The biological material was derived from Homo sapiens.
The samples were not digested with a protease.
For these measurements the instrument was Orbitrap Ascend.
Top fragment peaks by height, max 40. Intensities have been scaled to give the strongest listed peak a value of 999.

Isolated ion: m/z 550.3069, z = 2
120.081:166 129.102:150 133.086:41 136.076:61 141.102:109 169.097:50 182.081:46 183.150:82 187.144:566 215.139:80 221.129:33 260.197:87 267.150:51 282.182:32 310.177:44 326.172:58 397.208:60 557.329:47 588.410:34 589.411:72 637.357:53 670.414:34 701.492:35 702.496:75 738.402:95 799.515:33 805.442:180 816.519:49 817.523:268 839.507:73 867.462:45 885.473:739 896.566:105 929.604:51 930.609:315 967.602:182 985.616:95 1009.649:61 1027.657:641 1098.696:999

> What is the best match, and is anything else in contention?
TIFTLDVYK [confident, 99%]

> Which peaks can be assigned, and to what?
310.177: y2 +YK
637.357: y5 +LDV
738.402: y6 +T
885.473: y7 +F
215.139: b2 +TI
129.102: y1-H2O
867.462: y7-H2O
187.144: a2
120.081: immonium F
136.076: immonium Y
Apparently also in the isolation window: APLDLSKIKL, charge 2, m/z 549.35; its peaks: b2 169.097, y2 260.197, b3 282.182, b4 397.208, y5 588.410, y6 701.492, y7 816.519, y8 929.604